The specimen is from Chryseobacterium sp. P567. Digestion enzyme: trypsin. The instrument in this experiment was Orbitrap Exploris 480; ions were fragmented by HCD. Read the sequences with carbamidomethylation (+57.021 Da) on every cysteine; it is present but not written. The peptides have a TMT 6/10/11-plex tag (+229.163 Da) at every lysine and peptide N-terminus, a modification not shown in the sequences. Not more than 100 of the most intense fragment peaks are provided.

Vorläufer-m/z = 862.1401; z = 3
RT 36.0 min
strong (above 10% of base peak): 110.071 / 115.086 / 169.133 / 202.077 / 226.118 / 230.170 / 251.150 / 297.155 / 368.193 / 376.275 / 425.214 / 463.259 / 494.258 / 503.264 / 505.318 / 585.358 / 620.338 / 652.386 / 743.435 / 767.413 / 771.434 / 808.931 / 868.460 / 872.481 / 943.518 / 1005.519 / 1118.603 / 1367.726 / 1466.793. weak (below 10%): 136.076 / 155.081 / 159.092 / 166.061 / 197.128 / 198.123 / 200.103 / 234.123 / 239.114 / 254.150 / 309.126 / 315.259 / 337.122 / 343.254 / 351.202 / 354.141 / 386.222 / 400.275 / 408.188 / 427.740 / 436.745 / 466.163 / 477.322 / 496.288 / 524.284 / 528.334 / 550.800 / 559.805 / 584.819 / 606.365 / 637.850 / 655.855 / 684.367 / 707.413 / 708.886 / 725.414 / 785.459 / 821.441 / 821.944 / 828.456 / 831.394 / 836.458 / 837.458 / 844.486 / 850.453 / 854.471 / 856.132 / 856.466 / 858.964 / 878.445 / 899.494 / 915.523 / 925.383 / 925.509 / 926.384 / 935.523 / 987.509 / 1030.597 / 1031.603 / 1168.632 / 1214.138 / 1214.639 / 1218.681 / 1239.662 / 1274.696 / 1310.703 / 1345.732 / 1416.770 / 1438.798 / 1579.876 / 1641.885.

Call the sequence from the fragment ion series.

The neutral mass calculated from the precursor m/z 862.1401 and charge 3+ is 2583.398 Da.

y series read C-terminus first; origin at water plus a proton (19.018):
y1 376.275: +357.257 = K(+229.16)
y2 505.318: +129.043 = E
y3 652.386: +147.068 = F
y4 767.413: +115.027 = D
y5 868.460: +101.047 = T
y6 1005.519: +137.059 = H
y7 1118.603: +113.084 = L/I
y(n) 1274.696: +156.093 = tentatively R, or G + V, order unknown
y(n) 1345.732: +71.036 = A
y(n) 1416.770: +71.038 = A
y(n) 1641.885: +225.115 = tentatively P + Q, order unknown
From the final y ion to the whole peptide (MH+): 942.52 = residues left unassigned

The b series goes from the N-terminus, and its starting value is a proton (1.007):
b1 343.254: +342.247 = L/I with the terminal +229.16
b2 400.275: +57.021 = G
b3 528.334: +128.059 = Q
b4 585.358: +57.024 = G
b5 771.434: +186.076 = W
b6 872.481: +101.047 = T
b7 943.518: +71.037 = A
b9 1168.632: +225.114 = tentatively P + Q, order unknown
b10 1239.662: +71.030 = A
b11 1310.703: +71.041 = A
b12 1367.726: +57.023 = G
b13 1466.793: +99.067 = V
b14 1579.876: +113.083 = L/I

Together the steps give LGQGWTA[gap 225.114]AAGVLHTDFEK, with each open stretch written as its mass. Read L as L or I.

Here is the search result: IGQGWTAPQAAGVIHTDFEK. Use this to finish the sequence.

PQ weighs 225.111, for the gap of 225.114.
The whole peptide comes to 2583.385 Da, against 2583.398 measured.

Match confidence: 0.90
Labelled peaks: 376.275 = y1 +K | 505.318 = y2 +E | 652.386 = y3 +F | 767.413 = y4 +D | 868.460 = y5 +T | 1005.519 = y6 +H | 503.264 = y6^2+ | 1118.603 = y7 +I | 559.805 = y7^2+ | 1274.696 = y9 +GV | 637.850 = y9^2+ | 1345.732 = y10 +A | 1416.770 = y11 +A | 708.886 = y11^2+ | 1641.885 = y13 +PQ | 821.441 = y13^2+ | 343.254 = b1 +I | 400.275 = b2 +G | 528.334 = b3 +Q | 585.358 = b4 +G | 771.434 = b5 +W | 872.481 = b6 +T | 943.518 = b7 +A | 1168.632 = b9 +PQ | 1239.662 = b10 +A | 1310.703 = b11 +A | 1367.726 = b12 +G | 1466.793 = b13 +V | 1579.876 = b14 +I | 858.964 = b15^2+ +H | 850.453 = y5-H2O | 987.509 = y6-H2O | 494.258 = y6-H2O^2+ | 550.800 = y7-H2O^2+ | 854.471 = b6-H2O | 925.509 = b7-H2O | 315.259 = a1 | 743.435 = a5 | 844.486 = a6 | 915.523 = a7 | 1438.798 = a13 | 856.132 = p-H2O^3+ | 856.466 = p-NH3^3+ | 198.123 = internal PQ-CO | 200.103 = internal QA | 226.118 = internal PQ | 239.114 = internal HT | 251.150 = internal IH | 297.155 = internal APQ | 354.141 = internal HTD | 368.193 = internal APQA | 425.214 = internal PQAAG | 524.284 = internal PQAAGV | 110.071 = immonium H | 159.092 = immonium W | 230.170 = cleaved tag | 821.944 = y13^2+ M+1